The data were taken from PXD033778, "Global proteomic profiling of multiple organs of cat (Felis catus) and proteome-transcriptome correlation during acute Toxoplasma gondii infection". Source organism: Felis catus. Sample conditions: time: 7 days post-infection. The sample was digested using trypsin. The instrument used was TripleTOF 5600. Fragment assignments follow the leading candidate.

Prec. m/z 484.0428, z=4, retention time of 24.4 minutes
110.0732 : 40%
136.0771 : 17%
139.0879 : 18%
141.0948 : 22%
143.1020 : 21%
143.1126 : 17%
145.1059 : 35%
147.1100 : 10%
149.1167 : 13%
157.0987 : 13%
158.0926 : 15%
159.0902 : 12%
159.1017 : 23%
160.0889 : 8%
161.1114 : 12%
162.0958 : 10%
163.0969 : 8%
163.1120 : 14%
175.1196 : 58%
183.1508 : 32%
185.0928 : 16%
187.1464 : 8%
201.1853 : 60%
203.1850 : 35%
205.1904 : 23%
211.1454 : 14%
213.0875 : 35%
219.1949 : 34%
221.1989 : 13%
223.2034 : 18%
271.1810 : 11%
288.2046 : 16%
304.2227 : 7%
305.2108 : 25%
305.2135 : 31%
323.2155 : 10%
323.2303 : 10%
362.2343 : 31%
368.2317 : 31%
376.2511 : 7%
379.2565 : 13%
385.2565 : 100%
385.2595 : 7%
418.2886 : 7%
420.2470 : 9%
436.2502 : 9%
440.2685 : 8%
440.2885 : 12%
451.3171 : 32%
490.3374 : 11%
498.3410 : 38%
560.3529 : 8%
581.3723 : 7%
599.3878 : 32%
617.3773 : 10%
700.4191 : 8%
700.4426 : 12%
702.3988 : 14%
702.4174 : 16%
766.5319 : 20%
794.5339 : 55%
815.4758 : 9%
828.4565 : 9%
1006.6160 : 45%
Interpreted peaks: 175.1196 (y1 +R); 288.2046 (y2 +I); 385.2565 (y3 +P); 498.3410 (y4 +L); 599.3878 (y5 +T); 700.4426 (y6 +T); 362.2343 (b1 +[iTRAQ8plex]-G); 794.5339 (b2 +K[iTRAQ8plex]); 1006.6160 (b4 +PD); 560.3529 (b5^2+ +L); 617.3773 (b6^2+ +N); 158.0926 (y1-NH3); 271.1810 (y2-NH3); 368.2317 (y3-NH3); 581.3723 (y5-H2O); 305.2135 (whole tag)
Best candidate: [iTRAQ8plex]-GK[iTRAQ8plex]PDLNTTLPIR
Assignment confidence: 0.90
Mods: an iTRAQ 8-plex tag on the N-terminus and an iTRAQ 8-plex tag on K2
Calculated mass: 1932.1618 Da
Precursor mass error: -10.2 ppm
Explained intensity: 38%
Cleavages seen: 10 of 11
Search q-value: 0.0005
Source protein: MBD domain-containing protein (MBD2, A0ABI7XS29)
Precursor neutral mass: 1932.142 Da
Order not shown by the fragments: P3-D4